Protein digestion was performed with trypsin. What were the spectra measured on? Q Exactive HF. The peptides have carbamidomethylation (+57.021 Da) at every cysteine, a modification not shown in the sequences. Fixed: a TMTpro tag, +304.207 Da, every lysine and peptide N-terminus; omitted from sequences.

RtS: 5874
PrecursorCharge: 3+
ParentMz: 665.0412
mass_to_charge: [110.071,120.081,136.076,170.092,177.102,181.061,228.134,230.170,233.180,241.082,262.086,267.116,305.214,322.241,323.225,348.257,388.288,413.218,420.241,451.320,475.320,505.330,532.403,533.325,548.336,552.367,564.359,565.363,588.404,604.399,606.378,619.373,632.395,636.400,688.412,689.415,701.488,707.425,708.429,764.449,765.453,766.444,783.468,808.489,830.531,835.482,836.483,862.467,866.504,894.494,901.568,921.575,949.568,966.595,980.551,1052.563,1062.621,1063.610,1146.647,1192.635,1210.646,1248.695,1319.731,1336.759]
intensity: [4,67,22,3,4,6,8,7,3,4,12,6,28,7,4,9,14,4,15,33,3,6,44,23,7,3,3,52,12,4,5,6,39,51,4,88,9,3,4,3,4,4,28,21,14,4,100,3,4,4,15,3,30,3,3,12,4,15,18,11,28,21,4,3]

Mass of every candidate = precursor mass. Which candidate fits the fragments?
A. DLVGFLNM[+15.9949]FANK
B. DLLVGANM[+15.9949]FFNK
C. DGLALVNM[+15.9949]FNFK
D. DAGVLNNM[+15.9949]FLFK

Answer: A

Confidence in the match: 99%
What each peak is: {"451.32": "y1", "565.36": "y2", "636.40": "y3", "783.47": "y4", "420.24": "b1", "533.33": "b2", "632.40": "b3", "689.42": "b4", "836.48": "b5", "949.57": "b6", "1063.61": "b7", "1210.65": "b8", "548.34": "y2-NH3", "619.37": "y3-NH3", "765.45": "y4-H2O", "766.44": "y4-NH3", "866.50": "y5-CH4SO", "980.55": "y6-CH4SO", "1146.65": "b8-CH4SO", "1192.64": "b8-H2O", "505.33": "a2", "604.40": "a3", "808.49": "a5", "921.58": "a6", "228.13": "internal-LN", "262.09": "internal-NM[+15.9949]", "120.08": "imm. F", "305.21": "intact tag"}